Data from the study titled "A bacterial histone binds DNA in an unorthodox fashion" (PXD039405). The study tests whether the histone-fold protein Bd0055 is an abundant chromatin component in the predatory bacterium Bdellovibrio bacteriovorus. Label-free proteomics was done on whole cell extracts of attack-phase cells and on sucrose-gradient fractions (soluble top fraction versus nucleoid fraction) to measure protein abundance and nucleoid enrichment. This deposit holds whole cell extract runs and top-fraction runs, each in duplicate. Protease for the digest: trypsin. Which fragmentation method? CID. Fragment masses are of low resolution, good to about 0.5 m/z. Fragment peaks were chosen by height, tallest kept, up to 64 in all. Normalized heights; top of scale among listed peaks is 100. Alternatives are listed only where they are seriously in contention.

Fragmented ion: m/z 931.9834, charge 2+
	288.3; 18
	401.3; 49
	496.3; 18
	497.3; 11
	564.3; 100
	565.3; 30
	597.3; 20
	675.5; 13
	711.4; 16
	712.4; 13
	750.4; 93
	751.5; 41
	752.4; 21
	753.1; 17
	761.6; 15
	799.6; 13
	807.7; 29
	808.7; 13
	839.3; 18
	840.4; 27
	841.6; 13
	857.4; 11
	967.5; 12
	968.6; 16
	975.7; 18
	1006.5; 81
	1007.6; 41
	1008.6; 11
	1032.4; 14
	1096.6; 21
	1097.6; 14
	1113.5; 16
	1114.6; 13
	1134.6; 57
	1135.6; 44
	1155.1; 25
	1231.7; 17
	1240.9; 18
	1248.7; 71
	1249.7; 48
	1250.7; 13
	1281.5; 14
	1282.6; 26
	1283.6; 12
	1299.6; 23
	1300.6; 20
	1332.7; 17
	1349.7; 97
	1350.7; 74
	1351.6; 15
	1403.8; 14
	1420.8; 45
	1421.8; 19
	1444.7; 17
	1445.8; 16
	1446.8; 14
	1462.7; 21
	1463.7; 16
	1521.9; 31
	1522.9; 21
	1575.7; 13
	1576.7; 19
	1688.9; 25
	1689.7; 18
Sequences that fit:
- GGVQTATNQQQWYILR (prob. 0.90)
Modified residues: none
Molecular formula: C82H127N25O25
Calculated monoisotopic mass: 1861.9435 Da
Precursor error: +4.7 ppm
Cleavages seen: 11 of 15
Protein: PilZ domain-containing protein (B9G79_11410, A0A1Z3N9H8)
Taxon: Bdellovibrio bacteriovorus
Identified fragments: 288.3 is y2, 401.3 is y3, 564.3 is y4, 750.4 is y5, 1006.5 is y7, 1134.6 is y8, 1248.7 is y9, 1349.7 is y10, 675.5 is y10^2, 1420.8 is y11, 1521.9 is y12, 761.6 is y12^2, 857.4 is b9, 1113.5 is b11, 1299.6 is b12, 1462.7 is b13, 1575.7 is b14, 1688.9 is b15, 1332.7 is y10-17, 496.3 is b6-18, 597.3 is b7-18, 711.4 is b8-18, 840.4 is b9-17, 967.5 is b10-18, 1096.6 is b11-17, 1281.5 is b12-18, 1282.6 is b12-17, 1444.7 is b13-18, 565.3 is y4 iso1, 751.5 is y5 iso1, 841.6 is b9-17 iso1, 1007.6 is y7 iso1, 1097.6 is b11-17 iso1, 1114.6 is b11 iso1, 1135.6 is y8 iso1, 1249.7 is y9 iso1, 1283.6 is b12-17 iso1, 1300.6 is b12 iso1, 1350.7 is y10 iso1, 1421.8 is y11 iso1, 1445.8 is b13-18 iso1, 1463.7 is b13 iso1, 1522.9 is y12 iso1, 1689.7 is b15 iso1